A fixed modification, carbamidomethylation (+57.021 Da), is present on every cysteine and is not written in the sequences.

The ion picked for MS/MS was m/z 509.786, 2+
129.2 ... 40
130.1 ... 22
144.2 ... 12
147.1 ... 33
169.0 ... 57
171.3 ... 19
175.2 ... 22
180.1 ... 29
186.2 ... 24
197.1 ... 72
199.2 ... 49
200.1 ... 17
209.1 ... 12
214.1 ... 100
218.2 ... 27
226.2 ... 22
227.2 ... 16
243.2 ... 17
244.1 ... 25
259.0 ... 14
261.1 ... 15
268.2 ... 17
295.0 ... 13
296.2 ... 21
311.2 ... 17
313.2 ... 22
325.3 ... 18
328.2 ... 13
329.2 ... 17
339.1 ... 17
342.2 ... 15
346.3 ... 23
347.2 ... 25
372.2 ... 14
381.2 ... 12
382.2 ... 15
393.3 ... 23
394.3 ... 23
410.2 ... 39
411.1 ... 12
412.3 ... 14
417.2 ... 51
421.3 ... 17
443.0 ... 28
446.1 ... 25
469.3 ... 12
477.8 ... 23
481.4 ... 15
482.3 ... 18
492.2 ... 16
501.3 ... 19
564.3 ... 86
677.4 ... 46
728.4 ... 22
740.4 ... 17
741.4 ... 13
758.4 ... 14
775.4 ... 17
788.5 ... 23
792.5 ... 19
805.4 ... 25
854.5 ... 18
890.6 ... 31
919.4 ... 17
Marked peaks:
147.1  y1
218.2  y2
346.3  y3
417.2  y4
209.1  y4++
564.3  y5
677.4  y6
805.4  y7
919.4  y8
214.1  b2
342.2  b3
328.2  y3-H2O
329.2  y3-NH3
197.1  b2-NH3
854.5  b8-H2O
186.2  a2
Suggested sequence: VNQLFAQAK
Est. probability: 0.99
Formula: C46H75N13O13
Calculated mass: 1017.5607 Da
Matched intensity: 36%
Bond coverage: 8 of 8
Source protein: Protein GUCD1 (GUCD1, Q96NT3)

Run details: Organism of origin: Homo sapiens. The sample: run type: fraction series; strain: HCCLM3; material: cultured cells; health: hepatocellular carcinoma; medium: DMEM with 10% fetal bovine serum; extract: whole-cell lysate tryptic peptides, high-pH reversed-phase fractionated; fraction: 5. The proteins were cleaved with trypsin. MS instrument: Q Exactive HF | fragmentation: HCD. Low-resolution MS/MS; allow 0.5 m/z on fragment masses.